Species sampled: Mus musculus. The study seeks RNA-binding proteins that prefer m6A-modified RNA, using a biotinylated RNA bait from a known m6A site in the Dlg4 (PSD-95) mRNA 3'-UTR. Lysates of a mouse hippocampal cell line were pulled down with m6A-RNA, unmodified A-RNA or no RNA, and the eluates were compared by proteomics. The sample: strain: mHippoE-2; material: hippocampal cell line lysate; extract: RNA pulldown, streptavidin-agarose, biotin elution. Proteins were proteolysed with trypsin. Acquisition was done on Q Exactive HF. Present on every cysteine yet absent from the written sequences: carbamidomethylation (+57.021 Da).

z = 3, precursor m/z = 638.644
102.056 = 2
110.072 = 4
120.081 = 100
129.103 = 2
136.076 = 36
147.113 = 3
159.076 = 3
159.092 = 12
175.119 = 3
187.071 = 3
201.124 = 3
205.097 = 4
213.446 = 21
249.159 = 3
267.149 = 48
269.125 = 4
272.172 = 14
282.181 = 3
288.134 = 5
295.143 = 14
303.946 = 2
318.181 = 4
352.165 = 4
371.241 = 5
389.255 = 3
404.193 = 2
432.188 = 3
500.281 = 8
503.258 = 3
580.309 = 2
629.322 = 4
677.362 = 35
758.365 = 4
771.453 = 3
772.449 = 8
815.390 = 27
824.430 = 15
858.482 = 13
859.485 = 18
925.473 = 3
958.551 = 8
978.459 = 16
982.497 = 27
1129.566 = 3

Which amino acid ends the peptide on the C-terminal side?
Arginine, written R.

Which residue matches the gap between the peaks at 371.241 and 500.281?
The match is glutamate (E): gap 129.040, residue mass 129.043.

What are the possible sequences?
EGSYSISVLYGEEEVPR 99%

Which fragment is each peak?
102.056 a(1), 136.076 immonium Y, 159.076 a(2), 175.119 y(1), 187.071 b(2), 272.172 y(2), 371.241 y(3), 500.281 y(4), 629.322 y(5), 758.365 y(6), 815.390 y(7), 978.459 y(8)
Probable co-eluting peptide: FFGTFPGNYVK, 2+, precursor 638.82. Ions: 147.113 y(1), 295.143 b(2), 352.165 b(3), 580.309 y(5), 677.362 y(6), 824.430 y(7), 925.473 y(8), 982.497 y(9), 1129.566 y(10)